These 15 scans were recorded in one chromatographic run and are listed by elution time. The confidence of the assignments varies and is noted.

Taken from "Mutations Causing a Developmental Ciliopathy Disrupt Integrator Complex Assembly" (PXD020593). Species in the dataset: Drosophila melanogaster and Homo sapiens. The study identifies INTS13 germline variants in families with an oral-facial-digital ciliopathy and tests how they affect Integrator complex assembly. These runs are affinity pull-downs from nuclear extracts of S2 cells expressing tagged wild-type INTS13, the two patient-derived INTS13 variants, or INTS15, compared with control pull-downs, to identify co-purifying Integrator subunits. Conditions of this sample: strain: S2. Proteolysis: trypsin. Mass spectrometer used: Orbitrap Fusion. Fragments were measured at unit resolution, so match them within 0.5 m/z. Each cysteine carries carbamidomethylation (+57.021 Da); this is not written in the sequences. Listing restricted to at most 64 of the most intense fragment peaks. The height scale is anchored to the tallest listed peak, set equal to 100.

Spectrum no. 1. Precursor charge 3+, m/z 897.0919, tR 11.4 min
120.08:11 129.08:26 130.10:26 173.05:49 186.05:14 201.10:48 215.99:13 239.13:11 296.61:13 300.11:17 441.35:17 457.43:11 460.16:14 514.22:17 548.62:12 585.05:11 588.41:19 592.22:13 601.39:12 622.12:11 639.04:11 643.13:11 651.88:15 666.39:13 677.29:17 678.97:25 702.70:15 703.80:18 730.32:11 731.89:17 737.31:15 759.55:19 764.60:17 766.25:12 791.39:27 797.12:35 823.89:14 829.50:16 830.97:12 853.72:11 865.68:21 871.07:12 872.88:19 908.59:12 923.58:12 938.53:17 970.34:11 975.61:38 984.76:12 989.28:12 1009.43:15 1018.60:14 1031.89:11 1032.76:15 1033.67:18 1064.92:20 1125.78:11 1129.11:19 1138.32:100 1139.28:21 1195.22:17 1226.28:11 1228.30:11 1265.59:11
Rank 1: no confident match

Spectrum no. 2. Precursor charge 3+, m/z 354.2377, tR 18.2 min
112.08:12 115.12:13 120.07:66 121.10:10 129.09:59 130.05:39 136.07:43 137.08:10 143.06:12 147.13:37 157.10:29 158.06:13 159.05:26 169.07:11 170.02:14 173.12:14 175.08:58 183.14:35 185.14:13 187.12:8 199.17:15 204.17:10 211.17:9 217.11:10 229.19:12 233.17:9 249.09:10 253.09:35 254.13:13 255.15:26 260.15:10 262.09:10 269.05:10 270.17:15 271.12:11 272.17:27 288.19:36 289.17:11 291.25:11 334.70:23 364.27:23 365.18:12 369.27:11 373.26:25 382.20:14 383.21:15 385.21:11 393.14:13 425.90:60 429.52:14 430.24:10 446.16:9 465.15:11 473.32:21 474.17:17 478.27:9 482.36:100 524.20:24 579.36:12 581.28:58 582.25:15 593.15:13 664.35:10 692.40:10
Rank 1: PILRPVLPR
Posterior probability: 0.90
Assigned peaks:
175.08,y1
272.17,y2
385.21,y3
581.28,y5
291.25,y5 2+
369.27,y6 2+
425.90,y7 2+
482.36,y8 2+
211.17,b2
157.10,y1-H2O
183.14,a2
582.25,y5 isotope

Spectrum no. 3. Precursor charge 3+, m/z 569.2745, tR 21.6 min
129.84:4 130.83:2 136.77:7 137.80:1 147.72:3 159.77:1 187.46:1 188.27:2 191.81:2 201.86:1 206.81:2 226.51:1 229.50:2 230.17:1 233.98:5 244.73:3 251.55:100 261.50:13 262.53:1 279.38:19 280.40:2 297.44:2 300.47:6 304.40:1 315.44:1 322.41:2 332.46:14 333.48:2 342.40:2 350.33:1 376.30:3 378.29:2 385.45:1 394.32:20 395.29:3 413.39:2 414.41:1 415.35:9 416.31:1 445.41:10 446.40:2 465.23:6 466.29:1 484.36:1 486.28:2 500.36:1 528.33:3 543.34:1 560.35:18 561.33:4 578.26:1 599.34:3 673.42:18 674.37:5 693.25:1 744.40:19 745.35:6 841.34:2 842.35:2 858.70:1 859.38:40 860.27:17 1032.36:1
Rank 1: LSLMLDEGSSCPTPAK
Posterior probability: 0.25
Close rivals: EERAGSDDSEVARQR at M+1 (0.10)
More than one peptide fits the precursor and some of the fragments.
Assigned peaks, taking the likeliest candidate:
445.41,b4
859.38,b8
415.35,y8-H2O 2+
744.40,y14-H2O 2+
673.42,y6 or b6
446.40,b4 isotope
860.27,b8 isotope

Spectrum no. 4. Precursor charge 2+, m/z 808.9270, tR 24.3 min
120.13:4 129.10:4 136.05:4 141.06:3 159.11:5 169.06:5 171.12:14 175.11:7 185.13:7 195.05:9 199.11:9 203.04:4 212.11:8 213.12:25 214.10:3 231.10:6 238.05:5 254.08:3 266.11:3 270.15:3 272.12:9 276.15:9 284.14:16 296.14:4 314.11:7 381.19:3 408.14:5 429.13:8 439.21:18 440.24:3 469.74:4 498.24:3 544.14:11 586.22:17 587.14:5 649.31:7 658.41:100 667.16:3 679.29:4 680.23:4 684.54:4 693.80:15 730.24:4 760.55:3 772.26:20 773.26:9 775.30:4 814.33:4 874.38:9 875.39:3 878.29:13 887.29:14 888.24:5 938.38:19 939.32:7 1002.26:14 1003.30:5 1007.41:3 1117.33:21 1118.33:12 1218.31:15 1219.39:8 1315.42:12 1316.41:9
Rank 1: ASLPNPVPPPLM[+15.9949]DPR
Posterior probability: 0.35
Assigned peaks:
175.11,y1
938.38,y8
469.74,y8 2+
159.11,b2
679.29,b7
141.06,b2-H2O
272.12,y2 or b3
939.32,y8 isotope

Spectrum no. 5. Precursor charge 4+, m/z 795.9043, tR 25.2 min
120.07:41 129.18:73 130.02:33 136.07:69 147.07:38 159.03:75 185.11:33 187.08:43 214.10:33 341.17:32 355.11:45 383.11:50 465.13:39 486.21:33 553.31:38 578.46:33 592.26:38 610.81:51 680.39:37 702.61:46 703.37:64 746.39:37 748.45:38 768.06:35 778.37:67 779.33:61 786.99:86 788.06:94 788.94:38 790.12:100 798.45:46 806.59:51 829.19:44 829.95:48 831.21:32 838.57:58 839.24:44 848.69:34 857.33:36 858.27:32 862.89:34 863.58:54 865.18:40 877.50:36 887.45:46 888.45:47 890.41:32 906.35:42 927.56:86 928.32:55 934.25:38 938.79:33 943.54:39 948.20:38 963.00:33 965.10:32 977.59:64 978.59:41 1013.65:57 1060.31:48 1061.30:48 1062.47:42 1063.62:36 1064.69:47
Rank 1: no confident match

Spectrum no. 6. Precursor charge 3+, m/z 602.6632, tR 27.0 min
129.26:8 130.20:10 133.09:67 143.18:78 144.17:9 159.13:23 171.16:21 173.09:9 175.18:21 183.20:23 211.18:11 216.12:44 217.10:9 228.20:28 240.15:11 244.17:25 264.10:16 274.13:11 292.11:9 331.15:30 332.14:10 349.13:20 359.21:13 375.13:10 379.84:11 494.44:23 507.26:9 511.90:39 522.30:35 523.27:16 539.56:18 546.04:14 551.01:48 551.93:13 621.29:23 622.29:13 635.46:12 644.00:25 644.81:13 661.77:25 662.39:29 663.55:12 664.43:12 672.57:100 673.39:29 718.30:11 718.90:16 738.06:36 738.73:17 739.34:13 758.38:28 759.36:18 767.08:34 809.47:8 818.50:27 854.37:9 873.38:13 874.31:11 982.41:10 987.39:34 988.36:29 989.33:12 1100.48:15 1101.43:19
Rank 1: unknown

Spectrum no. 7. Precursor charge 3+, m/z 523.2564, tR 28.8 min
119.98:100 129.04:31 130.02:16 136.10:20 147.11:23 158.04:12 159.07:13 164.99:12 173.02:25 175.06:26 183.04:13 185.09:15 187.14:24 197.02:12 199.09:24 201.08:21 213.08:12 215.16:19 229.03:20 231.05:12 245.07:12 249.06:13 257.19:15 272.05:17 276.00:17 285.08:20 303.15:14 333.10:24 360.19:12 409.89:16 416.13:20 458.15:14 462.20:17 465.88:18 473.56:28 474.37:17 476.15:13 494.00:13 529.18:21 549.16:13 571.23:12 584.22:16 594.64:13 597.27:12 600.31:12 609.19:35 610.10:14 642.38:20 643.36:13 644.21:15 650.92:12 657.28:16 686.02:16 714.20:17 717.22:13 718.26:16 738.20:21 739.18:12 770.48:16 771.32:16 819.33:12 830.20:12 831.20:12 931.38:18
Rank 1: NPPGFAFVEFESAR
Posterior probability: 0.80
Assigned peaks:
175.06,y1
333.10,y3
462.20,y4
609.19,y5
738.20,y6
584.22,b6
158.04,y1-NH3
229.03,y2-NH3
119.98,F immonium
610.10,y5 isotope
739.18,y6 isotope

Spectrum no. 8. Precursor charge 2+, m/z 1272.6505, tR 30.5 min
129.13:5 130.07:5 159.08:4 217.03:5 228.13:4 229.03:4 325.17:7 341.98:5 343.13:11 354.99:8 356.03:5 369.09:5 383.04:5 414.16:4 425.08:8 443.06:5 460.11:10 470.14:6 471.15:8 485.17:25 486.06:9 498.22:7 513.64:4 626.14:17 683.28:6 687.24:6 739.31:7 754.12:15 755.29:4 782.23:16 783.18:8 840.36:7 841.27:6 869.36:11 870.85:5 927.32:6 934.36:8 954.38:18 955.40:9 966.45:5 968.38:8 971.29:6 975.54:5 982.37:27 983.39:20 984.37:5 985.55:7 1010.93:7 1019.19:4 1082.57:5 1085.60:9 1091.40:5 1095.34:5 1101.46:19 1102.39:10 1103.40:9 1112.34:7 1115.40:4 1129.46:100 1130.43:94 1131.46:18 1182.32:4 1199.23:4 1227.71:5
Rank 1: unknown

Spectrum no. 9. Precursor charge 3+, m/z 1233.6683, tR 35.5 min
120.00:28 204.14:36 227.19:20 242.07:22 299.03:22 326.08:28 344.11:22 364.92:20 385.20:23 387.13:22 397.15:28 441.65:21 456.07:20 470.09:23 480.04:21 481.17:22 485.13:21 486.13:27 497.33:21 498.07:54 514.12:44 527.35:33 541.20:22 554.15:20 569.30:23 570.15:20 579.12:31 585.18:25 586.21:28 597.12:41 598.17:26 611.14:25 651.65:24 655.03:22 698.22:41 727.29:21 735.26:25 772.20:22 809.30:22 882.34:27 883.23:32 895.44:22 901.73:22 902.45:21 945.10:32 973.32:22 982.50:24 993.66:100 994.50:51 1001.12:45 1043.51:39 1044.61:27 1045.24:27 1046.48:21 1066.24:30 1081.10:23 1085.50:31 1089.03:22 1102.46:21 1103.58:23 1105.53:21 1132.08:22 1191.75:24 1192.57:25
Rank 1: SAGAGATVGSADAPLFQLVPSPSNPSQPLVAILAPNRK
Posterior probability: 0.90
Assigned peaks:
514.12,y4
585.18,y5
698.22,y6
882.34,y8
441.65,y8 2+
1191.75,y11
809.30,y15 2+
993.66,y19 2+
1043.51,y20 2+
344.11,b5
498.07,b7-H2O
597.12,b8-H2O
945.10,b12 or y18 2+
120.00,F immonium

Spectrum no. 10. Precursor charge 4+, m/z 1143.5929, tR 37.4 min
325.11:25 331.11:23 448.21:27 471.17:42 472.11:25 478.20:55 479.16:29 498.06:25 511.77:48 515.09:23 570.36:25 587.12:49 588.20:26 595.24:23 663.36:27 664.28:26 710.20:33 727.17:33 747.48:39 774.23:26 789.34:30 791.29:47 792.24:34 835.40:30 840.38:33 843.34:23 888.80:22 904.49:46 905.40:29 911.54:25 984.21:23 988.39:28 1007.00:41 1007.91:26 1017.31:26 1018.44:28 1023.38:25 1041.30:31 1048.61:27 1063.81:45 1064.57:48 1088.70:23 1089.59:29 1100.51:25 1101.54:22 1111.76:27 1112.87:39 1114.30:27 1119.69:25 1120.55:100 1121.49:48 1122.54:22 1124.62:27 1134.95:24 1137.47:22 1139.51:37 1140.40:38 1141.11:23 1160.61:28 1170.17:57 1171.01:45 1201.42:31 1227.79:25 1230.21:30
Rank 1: no reliable match

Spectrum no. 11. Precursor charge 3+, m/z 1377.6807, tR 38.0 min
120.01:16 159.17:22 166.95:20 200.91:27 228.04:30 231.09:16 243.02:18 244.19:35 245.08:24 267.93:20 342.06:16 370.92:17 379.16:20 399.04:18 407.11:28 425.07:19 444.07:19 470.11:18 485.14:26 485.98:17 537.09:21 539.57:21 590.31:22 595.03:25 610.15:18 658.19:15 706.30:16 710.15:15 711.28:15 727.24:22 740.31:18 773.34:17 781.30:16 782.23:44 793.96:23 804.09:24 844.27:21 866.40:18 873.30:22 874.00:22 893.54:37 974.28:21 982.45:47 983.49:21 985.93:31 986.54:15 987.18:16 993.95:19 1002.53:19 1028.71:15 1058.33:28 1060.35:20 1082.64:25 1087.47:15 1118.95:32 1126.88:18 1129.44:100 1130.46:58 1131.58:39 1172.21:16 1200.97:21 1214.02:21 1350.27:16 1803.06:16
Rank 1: no peptide assigned

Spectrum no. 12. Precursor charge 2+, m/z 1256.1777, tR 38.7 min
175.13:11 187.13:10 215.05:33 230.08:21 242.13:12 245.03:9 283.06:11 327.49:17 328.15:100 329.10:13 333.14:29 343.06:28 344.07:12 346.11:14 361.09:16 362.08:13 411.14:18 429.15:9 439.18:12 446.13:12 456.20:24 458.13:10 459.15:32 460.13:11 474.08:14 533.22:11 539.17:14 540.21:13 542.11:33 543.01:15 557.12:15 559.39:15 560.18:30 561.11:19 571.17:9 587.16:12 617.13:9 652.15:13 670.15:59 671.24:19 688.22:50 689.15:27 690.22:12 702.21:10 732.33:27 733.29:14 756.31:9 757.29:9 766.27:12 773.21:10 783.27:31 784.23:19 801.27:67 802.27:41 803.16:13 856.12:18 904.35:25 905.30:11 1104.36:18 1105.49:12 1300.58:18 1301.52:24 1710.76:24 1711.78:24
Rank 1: no reliable match

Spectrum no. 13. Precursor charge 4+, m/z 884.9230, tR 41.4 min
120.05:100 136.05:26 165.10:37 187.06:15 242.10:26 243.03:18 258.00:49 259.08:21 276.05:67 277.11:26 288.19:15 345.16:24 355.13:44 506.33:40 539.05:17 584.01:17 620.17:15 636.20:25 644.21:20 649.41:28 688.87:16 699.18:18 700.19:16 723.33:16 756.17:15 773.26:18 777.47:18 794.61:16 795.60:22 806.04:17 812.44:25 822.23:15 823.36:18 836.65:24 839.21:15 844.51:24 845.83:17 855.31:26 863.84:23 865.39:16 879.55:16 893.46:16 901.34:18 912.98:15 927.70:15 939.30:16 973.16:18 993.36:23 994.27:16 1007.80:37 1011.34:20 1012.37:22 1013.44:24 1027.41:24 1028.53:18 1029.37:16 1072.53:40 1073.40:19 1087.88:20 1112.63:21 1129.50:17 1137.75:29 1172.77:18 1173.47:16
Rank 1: unknown

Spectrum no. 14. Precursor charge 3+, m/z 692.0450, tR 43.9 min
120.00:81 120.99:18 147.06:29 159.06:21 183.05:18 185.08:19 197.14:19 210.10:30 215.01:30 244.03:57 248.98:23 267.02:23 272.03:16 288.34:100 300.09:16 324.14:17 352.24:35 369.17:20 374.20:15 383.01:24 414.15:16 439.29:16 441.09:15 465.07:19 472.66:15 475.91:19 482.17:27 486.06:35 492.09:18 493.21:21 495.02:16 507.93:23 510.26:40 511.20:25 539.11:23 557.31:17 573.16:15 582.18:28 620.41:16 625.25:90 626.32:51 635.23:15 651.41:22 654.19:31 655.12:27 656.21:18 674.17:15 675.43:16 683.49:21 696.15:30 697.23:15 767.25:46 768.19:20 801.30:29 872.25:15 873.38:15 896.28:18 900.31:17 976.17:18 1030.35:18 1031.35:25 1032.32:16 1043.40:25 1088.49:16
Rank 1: no peptide assigned

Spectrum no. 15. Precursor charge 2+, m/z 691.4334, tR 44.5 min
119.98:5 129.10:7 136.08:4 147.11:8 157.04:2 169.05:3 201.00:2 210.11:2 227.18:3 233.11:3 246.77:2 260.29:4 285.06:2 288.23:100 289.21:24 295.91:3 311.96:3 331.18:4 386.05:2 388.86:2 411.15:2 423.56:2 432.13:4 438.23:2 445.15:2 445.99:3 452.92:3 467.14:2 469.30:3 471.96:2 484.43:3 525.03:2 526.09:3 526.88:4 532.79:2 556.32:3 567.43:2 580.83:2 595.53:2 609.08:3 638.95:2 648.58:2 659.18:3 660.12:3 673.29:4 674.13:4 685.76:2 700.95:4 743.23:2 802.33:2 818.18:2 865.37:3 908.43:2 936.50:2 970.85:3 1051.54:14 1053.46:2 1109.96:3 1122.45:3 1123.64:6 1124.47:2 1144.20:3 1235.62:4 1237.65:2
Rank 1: no peptide assigned